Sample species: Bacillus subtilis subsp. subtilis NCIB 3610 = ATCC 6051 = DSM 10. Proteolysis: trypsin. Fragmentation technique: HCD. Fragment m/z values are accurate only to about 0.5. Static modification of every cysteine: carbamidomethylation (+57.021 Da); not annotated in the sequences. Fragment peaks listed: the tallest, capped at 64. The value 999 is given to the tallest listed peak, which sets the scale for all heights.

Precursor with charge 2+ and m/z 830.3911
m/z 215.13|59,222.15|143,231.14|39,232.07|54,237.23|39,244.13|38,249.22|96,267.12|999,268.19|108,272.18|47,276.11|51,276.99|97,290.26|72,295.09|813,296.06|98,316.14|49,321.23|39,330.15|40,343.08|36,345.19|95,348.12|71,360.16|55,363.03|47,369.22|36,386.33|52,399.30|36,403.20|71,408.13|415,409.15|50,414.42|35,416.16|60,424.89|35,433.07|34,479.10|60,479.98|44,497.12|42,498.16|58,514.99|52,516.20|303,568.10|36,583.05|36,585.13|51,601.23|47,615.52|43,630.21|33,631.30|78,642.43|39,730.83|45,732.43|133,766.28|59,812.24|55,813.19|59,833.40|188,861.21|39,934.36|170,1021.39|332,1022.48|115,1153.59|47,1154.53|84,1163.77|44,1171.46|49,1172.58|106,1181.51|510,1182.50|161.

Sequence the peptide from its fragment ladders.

Given a precursor m/z of 830.3911 and a charge of 2+, the neutral mass equals 1658.768 Da.

y ladder, starting at 19.018 for water plus a proton, read from the C-terminus:
y2 290.26: +271.24 = perhaps D + R (order unknown)
y3 403.20: +112.94 = L/I
y4 516.20: +113.00 = L/I
y5 631.30: +115.10 = D
y6 732.43: +101.13 = T
y7 833.40: +100.97 = T
y8 934.36: +100.96 = T
y9 1021.39: +87.03 = S
y10 1181.51: +160.12 = C(+57.02)
Going from the last y ion to the whole peptide (MH+): 478.26 = a gap (residues unknown)

We read the b series from the N-terminus, starting from a proton (1.007):
b2 295.09: +294.08 = perhaps F + F, or F + M(+15.99), or M + Y, or M(+15.99) + M(+15.99) (order unknown)
b3 408.13: +113.04 = L/I
b4 479.10: +70.97 = A

What the steps support is (294.08 Da)LACSTTTDLL(271.24 Da); they leave the rest open. L is written for L/I.

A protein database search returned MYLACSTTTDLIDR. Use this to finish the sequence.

MY weighs 294.104, for the gap of 294.08.
DR weighs 271.128, for the gap of 271.24.
The peptide's calculated mass is 1658.764 Da.

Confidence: 0.99
Fragment ions:
- y_2+ +DR, 290.26
- y_3+ +I, 403.20
- y_4+ +L, 516.20
- y_5+ +D, 631.30
- y_6+ +T, 732.43
- y_7+ +T, 833.40
- y_8+ +T, 934.36
- y_9+ +S, 1021.39
- y_10+ +C, 1181.51
- b_2+ +MY, 295.09
- b_3+ +L, 408.13
- b_4+ +A, 479.10
- y_2-H2O+, 272.18
- b_2-H2O+, 276.99
- a_2+, 267.12
- b_3+ isotope, 409.15
- y_9+ isotope, 1022.48
- y_10+ isotope, 1182.50